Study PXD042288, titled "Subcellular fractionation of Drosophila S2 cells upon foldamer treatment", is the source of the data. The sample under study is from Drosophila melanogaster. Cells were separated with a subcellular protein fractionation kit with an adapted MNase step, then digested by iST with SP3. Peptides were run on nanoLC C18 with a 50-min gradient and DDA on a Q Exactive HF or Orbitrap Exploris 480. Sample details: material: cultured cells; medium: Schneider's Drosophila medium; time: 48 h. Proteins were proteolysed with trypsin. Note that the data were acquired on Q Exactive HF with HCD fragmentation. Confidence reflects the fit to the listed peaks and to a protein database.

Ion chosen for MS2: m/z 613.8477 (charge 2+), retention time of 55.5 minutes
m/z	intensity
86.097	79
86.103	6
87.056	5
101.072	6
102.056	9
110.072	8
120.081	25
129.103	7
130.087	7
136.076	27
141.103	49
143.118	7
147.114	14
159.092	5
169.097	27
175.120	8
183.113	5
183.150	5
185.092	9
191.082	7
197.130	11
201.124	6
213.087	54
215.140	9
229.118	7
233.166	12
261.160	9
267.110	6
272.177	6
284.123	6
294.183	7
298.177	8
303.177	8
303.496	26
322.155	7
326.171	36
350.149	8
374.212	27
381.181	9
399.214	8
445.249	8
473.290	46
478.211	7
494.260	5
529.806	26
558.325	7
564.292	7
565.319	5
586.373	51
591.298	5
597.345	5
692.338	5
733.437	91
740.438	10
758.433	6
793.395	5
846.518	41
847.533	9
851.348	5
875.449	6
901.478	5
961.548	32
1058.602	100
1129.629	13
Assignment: PAPDIFLVAAGR, 0.99
PTMs: none | Monoisotopic mass: 1225.6819 Da | Protein match: Probable pseudouridine-5'-phosphatase (Gs1l, Q94529) | Protein positions: 152-163 | Protein's organism: Drosophila melanogaster | Observed mass: 1225.681 Da | Residues the ladder does not order: A10-G11
Annotation: y1+ = 175.120, y3+ = 303.177, y4+ = 374.212, y5+ = 473.290, y6+ = 586.373, y7+ = 733.437, y8+ = 846.518, y9+ = 961.548, y10+ = 1058.602, y10++ = 529.806, y11+ = 1129.629, y11++ = 565.319, b2+ = 169.097, b4+ = 381.181, b5+ = 494.260, a2+ = 141.103, int(PD-CO) = 185.092, int(DI-CO) = 201.124, int(PD) = 213.087, int(DI) = 229.118, int(IF-CO) = 233.166, int(IF) = 261.160, int(APD) = 284.123, int(PDI) = 326.171, Imm-L/I = 86.097, Imm-F = 120.081